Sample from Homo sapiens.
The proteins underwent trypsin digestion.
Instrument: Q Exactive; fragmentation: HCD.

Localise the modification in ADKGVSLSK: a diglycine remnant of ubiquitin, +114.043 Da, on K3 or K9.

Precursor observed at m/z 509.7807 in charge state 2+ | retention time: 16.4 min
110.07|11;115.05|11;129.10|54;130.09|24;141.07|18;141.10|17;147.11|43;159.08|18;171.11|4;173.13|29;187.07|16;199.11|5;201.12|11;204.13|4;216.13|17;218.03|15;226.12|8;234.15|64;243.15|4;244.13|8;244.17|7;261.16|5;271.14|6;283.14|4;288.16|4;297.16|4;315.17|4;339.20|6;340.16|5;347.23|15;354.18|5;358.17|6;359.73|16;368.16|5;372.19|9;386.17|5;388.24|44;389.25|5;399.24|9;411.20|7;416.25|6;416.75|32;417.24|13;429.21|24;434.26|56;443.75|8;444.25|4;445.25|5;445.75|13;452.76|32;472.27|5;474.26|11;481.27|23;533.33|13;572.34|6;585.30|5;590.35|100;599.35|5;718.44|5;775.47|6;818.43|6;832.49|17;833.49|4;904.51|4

A fit to y2 at 234.15, y4 at 434.26 and y6 at 590.35 is obtained with K3 and not with K9. The modification is located at K3, i.e. ADK(gg)GVSLSK.

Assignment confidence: 99%
Peak annotations: 590.35 (y6), 234.15 (y2), 434.26 (y4), 129.10 (y1-H2O), 147.11 (y1), 416.75 (y7++), 173.13 (int(SL-CO)), 130.09 (y1-NH3), 429.21 (b3), 159.08 (a2), 216.13 (y2-H2O), 832.49 (y7), 187.07 (b2), 347.23 (y3), 533.33 (y5), 201.12 (int(SL)), 474.26 (y8++), 399.24 (int(K(gg)GV)), 244.13 (int(GVS)), 226.12 (int(GVS-H2O)), 411.20 (b3-H2O), 572.34 (y6-H2O), 416.25 (y4-H2O), 358.17 (int(DK(gg))), 585.30 (b5), 288.16 (int(SLS))